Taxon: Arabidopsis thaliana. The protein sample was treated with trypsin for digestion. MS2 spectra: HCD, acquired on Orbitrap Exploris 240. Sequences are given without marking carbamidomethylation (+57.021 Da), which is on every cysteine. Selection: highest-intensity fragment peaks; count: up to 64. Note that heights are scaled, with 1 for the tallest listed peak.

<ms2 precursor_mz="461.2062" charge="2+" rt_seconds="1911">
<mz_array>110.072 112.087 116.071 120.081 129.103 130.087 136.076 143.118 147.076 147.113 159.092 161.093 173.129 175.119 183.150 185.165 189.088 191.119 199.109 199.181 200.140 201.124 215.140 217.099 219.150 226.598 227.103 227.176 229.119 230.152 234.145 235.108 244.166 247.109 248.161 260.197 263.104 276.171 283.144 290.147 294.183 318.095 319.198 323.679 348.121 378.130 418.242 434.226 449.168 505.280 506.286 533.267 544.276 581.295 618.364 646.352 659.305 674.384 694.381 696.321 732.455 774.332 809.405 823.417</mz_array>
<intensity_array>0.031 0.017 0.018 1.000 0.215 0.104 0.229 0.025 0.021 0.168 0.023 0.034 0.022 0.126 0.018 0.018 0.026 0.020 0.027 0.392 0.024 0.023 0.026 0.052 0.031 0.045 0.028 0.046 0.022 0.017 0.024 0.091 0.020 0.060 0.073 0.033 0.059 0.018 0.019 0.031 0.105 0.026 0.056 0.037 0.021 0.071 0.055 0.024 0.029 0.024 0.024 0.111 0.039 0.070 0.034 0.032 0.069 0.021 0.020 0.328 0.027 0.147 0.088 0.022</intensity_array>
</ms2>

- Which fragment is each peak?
  - 147.113: y(1)+ +K
- 294.183: y(2)+ +F
- 544.276: y(4)+ +SY
- 659.305: y(5)+ +N[Deamidated]
- 774.332: y(6)+ +D
- 263.104: b(2)+ +FD
- 378.130: b(3)+ +N[Deamidated]
- 129.103: y(1)-H2O+
- 130.087: y(1)-NH3+
- 276.171: y(2)-H2O+
- 235.108: a(2)+
- 318.095: internal DN[Deamidated]S
- 120.081: imm(F)
- 136.076: imm(Y)

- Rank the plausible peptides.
  FDN[Deamidated]SYFK (confidence 99%)

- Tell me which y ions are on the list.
  y1, y2, y4, y5 and y6.